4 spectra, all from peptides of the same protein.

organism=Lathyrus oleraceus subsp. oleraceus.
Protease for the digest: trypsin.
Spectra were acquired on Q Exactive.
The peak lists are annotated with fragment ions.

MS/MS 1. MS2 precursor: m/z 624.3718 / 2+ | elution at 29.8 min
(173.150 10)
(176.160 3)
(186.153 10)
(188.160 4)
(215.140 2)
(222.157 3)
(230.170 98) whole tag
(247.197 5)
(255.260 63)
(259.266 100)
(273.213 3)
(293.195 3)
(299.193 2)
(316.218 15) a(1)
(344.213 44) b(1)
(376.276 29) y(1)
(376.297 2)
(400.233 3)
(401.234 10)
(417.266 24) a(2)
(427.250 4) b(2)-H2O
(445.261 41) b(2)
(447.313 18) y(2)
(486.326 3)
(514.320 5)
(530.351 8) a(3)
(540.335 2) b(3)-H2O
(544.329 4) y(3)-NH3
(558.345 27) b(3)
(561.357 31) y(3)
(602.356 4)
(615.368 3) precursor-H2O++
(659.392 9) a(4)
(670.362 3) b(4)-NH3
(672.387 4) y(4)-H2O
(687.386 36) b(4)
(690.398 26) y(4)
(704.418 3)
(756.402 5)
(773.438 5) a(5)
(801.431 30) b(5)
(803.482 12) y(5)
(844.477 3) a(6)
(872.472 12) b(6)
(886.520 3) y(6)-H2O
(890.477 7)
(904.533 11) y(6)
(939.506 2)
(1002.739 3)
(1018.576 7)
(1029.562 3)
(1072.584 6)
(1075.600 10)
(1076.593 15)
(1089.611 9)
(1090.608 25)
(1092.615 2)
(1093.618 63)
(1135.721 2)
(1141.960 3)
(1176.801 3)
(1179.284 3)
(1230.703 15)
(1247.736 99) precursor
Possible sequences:
  (+229.16)-NTLENAK(+229.16) - 99%

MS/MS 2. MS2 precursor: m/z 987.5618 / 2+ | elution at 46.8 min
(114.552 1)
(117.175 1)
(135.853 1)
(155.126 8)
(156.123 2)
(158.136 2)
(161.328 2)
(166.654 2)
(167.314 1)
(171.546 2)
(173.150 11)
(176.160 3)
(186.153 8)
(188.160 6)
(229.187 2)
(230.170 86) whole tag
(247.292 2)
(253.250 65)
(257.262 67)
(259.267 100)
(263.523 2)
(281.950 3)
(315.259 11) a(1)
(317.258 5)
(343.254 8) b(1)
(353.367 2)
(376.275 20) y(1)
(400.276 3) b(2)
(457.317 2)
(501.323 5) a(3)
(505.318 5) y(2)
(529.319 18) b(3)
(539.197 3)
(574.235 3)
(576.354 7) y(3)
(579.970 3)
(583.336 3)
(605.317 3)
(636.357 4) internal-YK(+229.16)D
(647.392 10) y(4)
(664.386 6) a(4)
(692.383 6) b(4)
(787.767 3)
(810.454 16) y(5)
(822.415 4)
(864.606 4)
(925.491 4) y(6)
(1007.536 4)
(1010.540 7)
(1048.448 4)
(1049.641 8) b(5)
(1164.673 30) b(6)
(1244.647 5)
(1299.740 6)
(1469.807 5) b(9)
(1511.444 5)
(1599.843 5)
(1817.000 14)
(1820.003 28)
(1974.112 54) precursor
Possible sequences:
  (+229.16)-LGEYK(+229.16)DYAAEK(+229.16) - 99%

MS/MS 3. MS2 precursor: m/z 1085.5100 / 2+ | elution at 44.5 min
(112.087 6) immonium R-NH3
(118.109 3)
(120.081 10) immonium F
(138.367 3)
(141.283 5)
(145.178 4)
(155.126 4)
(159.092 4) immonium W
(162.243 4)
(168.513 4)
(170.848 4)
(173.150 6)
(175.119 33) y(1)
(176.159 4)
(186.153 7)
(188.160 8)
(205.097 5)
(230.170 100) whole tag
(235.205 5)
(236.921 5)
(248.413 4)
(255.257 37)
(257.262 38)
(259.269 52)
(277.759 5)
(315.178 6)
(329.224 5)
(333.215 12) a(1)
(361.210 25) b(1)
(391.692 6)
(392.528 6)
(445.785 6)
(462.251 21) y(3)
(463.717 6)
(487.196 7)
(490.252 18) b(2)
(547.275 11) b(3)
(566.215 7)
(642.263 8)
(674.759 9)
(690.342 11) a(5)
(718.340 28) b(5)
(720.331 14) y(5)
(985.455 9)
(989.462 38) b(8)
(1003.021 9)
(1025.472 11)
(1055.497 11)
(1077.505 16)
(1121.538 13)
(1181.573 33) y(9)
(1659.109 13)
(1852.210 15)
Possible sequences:
  (+229.16)-MEGGNVGDTGFREETWR - 99%

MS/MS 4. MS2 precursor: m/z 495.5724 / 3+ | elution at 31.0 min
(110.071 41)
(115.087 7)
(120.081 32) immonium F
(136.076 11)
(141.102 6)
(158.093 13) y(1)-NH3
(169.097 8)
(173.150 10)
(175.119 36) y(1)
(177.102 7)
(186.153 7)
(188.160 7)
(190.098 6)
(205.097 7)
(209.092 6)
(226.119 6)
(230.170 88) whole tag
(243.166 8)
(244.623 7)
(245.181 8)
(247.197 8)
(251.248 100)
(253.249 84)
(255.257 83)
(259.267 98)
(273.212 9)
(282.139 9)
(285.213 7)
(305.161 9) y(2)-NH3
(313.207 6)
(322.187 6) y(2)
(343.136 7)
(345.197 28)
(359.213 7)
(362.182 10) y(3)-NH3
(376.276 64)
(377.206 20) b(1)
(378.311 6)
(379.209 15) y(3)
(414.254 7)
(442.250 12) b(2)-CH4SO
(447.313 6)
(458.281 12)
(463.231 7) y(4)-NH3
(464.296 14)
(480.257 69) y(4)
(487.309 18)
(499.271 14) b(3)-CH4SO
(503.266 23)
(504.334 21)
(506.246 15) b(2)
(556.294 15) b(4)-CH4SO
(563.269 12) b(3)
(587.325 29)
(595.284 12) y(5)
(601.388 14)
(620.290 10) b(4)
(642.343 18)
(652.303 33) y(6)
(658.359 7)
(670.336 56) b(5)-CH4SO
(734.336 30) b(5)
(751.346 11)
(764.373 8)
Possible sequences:
  (+229.16)-M(+15.99)EGGNVGDTGFR - 99%

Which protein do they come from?
Late embryogenesis abundant protein ECP63-like domain-containing protein (KIW84_062107, A0A9D5A5D8, Pisum sativum).

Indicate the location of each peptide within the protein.
NTLENAK (46-52), LGEYKDYAAEK (219-229), MEGGNVGDTGFR (303-314), MEGGNVGDTGFREETWR (303-319).

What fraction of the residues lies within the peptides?
Of 373 residues, they cover 35 (9%).